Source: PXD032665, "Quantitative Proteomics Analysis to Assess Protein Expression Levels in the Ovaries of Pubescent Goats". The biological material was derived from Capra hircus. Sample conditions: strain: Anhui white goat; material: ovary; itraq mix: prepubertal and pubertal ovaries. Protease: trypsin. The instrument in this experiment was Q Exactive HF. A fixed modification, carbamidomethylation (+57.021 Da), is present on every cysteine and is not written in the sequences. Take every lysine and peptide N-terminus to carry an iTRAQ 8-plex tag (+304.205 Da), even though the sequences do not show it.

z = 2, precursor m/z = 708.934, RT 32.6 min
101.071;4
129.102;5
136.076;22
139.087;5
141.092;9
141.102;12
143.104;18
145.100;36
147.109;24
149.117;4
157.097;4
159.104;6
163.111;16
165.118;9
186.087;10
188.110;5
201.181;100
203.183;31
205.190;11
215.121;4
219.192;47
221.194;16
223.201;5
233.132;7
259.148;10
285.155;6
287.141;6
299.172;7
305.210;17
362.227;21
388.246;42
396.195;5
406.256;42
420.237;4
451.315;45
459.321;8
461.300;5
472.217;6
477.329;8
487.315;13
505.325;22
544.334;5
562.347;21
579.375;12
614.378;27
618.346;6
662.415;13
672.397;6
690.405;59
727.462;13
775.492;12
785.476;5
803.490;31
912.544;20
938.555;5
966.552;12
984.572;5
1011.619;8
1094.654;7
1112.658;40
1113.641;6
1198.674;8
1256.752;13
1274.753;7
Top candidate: TVGQLYK
Confidence: 0.99
Mods: only the fixed ones
Elemental formula: C51[13C]14H109N15[15N]2O17
Calculated mass: 1415.8598 Da
Matched intensity: 41%
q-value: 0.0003
Neutral mass: 1415.853 Da
Stretches of unproven order: none
Fragment annotation: 690.405: b4 | 451.315: y1 | 406.256: b1 | 803.490: b5 | 614.378: y2 | 136.076: imm. Y | 505.325: b2 | 562.347: b3 | 912.544: y5 | 305.210: intact tag | 487.315: b2-H2O | 662.415: a4 | 727.462: y3 | 966.552: b6 | 775.492: a5 | 477.329: a2 | 299.172: internal GQL | 672.397: b4-H2O | 285.155: internal VGQ | 938.555: a6 | 785.476: b5-H2O | 544.334: b3-H2O | 101.071: imm. Q